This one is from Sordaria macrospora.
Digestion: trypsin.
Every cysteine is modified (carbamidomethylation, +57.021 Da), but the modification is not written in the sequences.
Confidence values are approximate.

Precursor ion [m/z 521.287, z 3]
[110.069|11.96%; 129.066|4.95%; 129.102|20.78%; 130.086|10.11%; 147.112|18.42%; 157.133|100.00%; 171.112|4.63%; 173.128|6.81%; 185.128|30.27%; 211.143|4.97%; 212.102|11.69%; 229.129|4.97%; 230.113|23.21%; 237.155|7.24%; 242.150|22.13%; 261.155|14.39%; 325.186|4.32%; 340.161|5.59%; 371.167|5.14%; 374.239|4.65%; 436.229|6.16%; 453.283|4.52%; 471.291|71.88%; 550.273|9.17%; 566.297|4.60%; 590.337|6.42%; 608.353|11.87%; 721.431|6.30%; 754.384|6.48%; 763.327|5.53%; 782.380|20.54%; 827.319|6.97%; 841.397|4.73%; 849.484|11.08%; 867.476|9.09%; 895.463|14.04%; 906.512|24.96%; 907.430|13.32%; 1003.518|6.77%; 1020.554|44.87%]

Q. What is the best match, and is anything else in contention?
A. ALGATQNGGALHPLNK 99%

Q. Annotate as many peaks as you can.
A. 157.133: a2 | 471.291: y4 | 1020.554: y10 | 185.128: b2 | 906.512: y9 | 230.113: internal TQ | 242.150: b3 | 129.102: y1-H2O | 147.112: y1 | 261.155: y2 | 110.069: imm. H | 608.353: y5 | 212.102: internal TQ-H2O | 849.484: y8 | 130.086: y1-NH3 | 721.431: y6 | 211.143: internal PL | 129.066: internal GA | 374.239: y3 | 171.112: internal LG | 566.297: y11-NH3²⁺ | 453.283: y4-H2O | 325.186: internal PLN

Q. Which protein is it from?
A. Phenylalanine--tRNA ligase alpha subunit (SMACR_09396, A0A8S8ZH54), residues 220 to 235.

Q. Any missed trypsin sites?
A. Zero missed sites.

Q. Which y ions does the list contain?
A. y1, y2, y3, y4, y5, y6, y8, y9 and y10.